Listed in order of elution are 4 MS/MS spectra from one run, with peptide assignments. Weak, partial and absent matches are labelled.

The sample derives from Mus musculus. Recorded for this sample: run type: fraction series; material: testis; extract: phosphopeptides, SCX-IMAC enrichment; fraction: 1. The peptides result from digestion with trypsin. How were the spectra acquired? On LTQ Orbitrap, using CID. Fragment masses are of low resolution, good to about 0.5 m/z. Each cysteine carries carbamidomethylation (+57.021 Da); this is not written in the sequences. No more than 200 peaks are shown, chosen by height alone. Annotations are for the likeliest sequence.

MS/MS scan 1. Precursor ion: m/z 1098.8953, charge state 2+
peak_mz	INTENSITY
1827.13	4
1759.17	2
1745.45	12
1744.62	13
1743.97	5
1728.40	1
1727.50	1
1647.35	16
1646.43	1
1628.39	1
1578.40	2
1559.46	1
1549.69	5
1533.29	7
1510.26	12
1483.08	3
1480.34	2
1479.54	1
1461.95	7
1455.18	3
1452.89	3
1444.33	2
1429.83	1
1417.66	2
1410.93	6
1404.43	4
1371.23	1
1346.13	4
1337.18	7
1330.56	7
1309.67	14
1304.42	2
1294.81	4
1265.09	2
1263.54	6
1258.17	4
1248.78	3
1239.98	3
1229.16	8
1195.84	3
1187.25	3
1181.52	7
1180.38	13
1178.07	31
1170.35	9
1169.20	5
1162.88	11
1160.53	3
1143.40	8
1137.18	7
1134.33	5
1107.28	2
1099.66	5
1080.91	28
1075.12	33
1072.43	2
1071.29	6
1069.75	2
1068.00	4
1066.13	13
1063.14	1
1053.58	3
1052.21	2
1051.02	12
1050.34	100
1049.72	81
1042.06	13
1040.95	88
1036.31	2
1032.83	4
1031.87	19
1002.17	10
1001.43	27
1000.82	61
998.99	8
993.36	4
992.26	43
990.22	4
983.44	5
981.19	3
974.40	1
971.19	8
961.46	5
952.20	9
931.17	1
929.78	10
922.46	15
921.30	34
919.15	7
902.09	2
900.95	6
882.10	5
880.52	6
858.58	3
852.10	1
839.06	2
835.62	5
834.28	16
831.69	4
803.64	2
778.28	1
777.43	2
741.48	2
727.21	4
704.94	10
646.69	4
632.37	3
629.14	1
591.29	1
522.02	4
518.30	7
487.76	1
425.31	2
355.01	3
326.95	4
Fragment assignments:
y4: 518.30
y7: 834.28
y8: 921.30
y9: 992.26
y11: 1180.38
y12: 1309.67
y15: 1744.62
y16++: 929.78
y14-H3PO4: 1479.54
y15-H3PO4: 1646.43
b4-H3PO4: 355.01
b5-H3PO4: 522.02
b8-H3PO4: 919.15
b10-H3PO4: 1107.28
b10-H2O: 1187.25
b11-H3PO4: 1178.07
b11-H2O: 1258.17
b14-H2O: 1533.29
prec-H3PO4++: 1050.34
y8 13C: 922.46
y9 13C: 993.36
y11 13C: 1181.52
y15 13C: 1745.45
Peptide call: S[Phospho]ATLS[Phospho]S[Phospho]TESTASGMQDEVR (confidence 0.70) / S[Phospho]ATLS[Phospho]ST[Phospho]ESTASGMQDEVR (confidence 0.10) / SAT[Phospho]LS[Phospho]S[Phospho]TESTASGMQDEVR (confidence 0.10)
Measured neutral mass: 2195.776 Da

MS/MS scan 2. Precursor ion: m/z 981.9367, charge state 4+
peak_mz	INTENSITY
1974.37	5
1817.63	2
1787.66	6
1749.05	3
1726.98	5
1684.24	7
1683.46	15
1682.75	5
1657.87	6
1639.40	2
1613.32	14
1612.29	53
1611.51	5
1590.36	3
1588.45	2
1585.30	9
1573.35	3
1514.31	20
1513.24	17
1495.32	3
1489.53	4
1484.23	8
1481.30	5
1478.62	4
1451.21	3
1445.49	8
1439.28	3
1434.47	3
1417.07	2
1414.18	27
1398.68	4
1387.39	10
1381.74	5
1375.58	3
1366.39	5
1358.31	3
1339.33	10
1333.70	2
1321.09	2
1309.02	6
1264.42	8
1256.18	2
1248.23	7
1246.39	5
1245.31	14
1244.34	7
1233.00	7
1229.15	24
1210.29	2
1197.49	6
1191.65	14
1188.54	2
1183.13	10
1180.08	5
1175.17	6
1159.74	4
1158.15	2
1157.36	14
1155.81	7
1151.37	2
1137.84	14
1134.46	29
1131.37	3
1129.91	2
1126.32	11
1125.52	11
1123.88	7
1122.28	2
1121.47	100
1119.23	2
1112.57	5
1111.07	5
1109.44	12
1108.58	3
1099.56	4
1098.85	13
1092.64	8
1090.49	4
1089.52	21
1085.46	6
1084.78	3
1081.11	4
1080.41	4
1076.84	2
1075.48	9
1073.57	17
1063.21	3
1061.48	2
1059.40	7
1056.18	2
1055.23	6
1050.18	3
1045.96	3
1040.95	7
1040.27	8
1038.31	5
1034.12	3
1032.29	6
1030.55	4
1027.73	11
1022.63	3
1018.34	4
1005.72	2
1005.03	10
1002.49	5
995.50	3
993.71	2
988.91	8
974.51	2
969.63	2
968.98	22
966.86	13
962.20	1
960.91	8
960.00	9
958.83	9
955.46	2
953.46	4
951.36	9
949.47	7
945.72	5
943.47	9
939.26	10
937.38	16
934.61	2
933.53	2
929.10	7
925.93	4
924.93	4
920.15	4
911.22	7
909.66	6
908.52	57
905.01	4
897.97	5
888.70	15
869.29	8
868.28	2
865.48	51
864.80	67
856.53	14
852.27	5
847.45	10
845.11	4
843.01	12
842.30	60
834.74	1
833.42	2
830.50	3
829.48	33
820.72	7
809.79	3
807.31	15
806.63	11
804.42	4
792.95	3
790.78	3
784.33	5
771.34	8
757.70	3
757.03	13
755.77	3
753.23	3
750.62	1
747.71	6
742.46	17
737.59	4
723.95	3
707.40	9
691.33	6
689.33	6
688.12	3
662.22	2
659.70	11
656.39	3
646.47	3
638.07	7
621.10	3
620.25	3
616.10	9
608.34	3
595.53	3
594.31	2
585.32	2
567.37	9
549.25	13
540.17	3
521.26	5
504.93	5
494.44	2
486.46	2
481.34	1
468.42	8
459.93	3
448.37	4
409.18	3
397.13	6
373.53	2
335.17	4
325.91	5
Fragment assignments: -
Peptide call: none found
Measured neutral mass: 3923.718 Da

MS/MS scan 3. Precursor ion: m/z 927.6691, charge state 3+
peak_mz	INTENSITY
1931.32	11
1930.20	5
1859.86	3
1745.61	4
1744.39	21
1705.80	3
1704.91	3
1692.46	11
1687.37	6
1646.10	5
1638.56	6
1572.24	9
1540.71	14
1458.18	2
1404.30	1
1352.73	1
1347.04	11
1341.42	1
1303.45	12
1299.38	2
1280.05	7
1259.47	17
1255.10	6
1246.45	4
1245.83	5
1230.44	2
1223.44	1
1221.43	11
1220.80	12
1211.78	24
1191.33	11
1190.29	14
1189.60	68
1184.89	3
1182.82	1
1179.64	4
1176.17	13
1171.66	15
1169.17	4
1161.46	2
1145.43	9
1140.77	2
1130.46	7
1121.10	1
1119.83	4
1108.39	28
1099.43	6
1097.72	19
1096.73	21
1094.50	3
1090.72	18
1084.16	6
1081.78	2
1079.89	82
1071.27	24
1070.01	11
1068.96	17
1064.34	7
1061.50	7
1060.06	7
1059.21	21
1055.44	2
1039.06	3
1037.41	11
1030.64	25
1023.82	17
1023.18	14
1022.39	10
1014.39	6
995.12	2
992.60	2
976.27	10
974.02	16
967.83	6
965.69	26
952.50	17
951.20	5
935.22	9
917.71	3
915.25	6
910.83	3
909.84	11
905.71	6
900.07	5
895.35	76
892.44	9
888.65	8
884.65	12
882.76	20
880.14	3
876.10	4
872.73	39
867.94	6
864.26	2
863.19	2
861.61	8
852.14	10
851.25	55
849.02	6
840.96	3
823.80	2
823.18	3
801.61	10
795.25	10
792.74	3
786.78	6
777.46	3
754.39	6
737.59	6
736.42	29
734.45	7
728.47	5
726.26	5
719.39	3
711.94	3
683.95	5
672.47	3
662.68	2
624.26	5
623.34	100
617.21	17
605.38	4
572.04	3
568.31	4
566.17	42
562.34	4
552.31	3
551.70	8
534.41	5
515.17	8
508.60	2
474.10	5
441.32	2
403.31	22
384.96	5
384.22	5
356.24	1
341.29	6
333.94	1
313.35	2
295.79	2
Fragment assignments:
y3: 403.31
y4: 566.17
y5: 623.34
y6: 736.42
y7: 851.25
y8: 1037.41
y9: 1094.50
y21++: 1220.80
b4: 341.29
b12: 1161.46
b15: 1572.24
b15++: 786.78
b16: 1687.37
b17: 1744.39
b17++: 872.73
b18++: 965.69
b19++: 1023.18
b20++: 1079.89
b21++: 1108.39
b22++: 1189.60
b23++: 1246.45
b13-H3PO4: 1230.44
b16-H3PO4++: 795.25
b17-H3PO4++: 823.80
b21-H3PO4++: 1059.21
b24-H3PO4++: 1255.10
prec-H3PO4+++: 895.35
y5 13C: 624.26
y6 13C: 737.59
y7 13C: 852.14
Peptide call: GLAVAGGGES[Phospho]S[Phospho]DS[Phospho]EDDGWDIGYLDR (confidence 0.60)
Measured neutral mass: 2779.985 Da

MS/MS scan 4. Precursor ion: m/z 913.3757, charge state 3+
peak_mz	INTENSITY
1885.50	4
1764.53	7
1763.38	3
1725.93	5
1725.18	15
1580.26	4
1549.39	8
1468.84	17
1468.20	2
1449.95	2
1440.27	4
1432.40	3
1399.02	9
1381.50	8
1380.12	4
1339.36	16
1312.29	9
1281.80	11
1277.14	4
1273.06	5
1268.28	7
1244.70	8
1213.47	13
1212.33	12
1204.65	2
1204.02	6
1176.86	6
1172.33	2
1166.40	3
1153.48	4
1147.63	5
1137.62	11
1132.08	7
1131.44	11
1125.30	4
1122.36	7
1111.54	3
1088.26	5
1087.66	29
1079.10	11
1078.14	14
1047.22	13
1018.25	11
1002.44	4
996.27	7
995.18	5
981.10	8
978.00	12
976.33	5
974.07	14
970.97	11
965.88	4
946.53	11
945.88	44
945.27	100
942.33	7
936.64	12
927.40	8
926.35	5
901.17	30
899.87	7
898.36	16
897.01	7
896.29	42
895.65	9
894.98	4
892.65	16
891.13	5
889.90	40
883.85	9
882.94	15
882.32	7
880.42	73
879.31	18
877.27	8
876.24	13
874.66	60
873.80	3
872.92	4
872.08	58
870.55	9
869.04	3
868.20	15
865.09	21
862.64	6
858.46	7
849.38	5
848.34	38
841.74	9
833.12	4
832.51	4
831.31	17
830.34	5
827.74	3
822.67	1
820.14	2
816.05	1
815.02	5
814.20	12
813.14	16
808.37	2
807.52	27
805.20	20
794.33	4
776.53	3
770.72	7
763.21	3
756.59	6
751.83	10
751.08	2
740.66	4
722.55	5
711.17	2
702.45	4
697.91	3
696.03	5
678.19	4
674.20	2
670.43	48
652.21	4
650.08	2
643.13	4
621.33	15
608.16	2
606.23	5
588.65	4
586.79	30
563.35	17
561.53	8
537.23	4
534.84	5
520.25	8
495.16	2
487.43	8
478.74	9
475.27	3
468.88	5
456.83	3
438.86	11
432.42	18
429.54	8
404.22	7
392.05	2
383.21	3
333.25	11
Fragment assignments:
y4: 432.42
y5: 563.35
y7: 807.52
y10++: 586.79
y11: 1339.36
y11++: 670.43
y14++: 872.08
y15++: 945.27
y18++: 1087.66
y20++: 1212.33
y21++: 1277.14
b8: 848.34
b19++: 1153.48
y8-H3PO4++: 438.86
y11-H3PO4++: 621.33
y15-H3PO4++: 896.29
prec-H3PO4+++: 880.42
y7 13C: 808.37
b8 13C: 849.38
Peptide call: ALEYSNGIFDCQS[Phospho]PTS[Phospho]PFMGSLR with an M+1 precursor (confidence 0.85) / ALEYSN[Deamidated]GIFDCQS[Phospho]PTS[Phospho]PFMGSLR (confidence 0.15)
Modified residues: phosphorylation on S13 and phosphorylation on S16
Measured neutral mass: 2737.105 Da (M+1 peak)
Order not shown by the fragments: A1-L2, Y4-S5, N6-I8, D10-Q12, P14-S16, P17-F18, G20-R23